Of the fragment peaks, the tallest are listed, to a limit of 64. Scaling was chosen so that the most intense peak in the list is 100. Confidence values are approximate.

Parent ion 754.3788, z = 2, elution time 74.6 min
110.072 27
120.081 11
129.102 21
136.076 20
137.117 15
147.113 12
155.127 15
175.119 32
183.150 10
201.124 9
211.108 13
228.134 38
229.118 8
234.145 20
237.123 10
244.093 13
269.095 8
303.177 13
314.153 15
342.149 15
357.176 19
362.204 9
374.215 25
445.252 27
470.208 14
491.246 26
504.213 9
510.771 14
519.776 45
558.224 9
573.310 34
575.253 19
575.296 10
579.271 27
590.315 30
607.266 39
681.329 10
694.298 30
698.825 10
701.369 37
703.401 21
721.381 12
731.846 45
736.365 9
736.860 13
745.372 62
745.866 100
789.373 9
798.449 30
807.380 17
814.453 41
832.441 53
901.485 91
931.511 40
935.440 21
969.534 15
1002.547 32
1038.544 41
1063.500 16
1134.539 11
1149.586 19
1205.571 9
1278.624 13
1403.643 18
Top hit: C[Nethylmaleimide]LQHSLQQAAQR
Match probability: 99%
Next best: none in contention
Monoisotopic mass: 1506.7361 Da; Intensity explained: 56%; Bonds covered: 10 of 11; Source protein: Conserved oligomeric Golgi complex subunit 8 (Cog8, Q9VKH0); Residues: 452-463; Stretches of unproven order: C1-L2
Marked peaks: imm H (110.072), y1 (175.119), int. SL (201.124), y2 (303.177), a2 (314.153), b2 (342.149), y3 (374.215), y4 (445.252), b3 (470.208), y9-H2O^2 (510.771), y9^2 (519.776), y5 (573.310), y10-NH3^2 (575.296), a4 (579.271), b4 (607.266), b5 (694.298), y6 (701.369), precursor-H2O^2 (745.372), precursor-NH3^2 (745.866), b6-H2O (789.373), b6 (807.380), y7 (814.453), y8 (901.485), b7 (935.440), y9 (1038.544), b8 (1063.500), b9 (1134.539), y10-NH3 (1149.586), b10 (1205.571)

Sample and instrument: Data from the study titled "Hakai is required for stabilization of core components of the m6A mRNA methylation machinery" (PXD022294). This one is from Drosophila melanogaster. Conditions of this sample: strain: S2R+; material: cells; silac mix: Hakai knockdown (heavy) vs lacZ control knockdown (light), forward. The enzyme used for digestion was trypsin. Fragmentation: HCD; instrument: Q Exactive Plus.